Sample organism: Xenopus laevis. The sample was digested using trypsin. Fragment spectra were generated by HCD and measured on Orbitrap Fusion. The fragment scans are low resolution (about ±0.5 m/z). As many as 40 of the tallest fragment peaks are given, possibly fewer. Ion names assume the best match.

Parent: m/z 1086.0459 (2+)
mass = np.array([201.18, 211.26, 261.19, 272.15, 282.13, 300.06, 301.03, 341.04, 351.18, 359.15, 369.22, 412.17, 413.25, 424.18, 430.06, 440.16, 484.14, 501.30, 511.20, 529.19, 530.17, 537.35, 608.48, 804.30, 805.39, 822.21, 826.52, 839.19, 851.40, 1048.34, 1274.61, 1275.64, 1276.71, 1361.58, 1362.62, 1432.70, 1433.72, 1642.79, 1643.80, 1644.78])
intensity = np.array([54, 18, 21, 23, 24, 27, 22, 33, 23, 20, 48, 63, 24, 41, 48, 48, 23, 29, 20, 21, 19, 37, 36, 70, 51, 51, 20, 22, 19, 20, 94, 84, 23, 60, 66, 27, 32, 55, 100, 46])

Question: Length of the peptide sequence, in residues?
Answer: Its length is 21 residues.

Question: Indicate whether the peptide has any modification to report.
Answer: None.

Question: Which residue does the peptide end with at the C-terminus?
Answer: Lysine, K.

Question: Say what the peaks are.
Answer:
ion	m/z
y2	261.19
y3	424.18
y4	537.35
y5	608.48
y7	804.30
y9	1048.34
y11	1274.61
y12	1361.58
y13	1432.70
y15	1642.79
y15^2+	822.21
b2	201.18
b3	300.06
b6	529.19
b3-H2O	282.13
b4-H2O	369.22
b5-H2O	440.16
b6-H2O	511.20
a3	272.15
a4	359.15
a6	501.30
y11 iso1	1275.64

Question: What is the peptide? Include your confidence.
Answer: AEVSAAPLASPEEDPVALYNK (secure)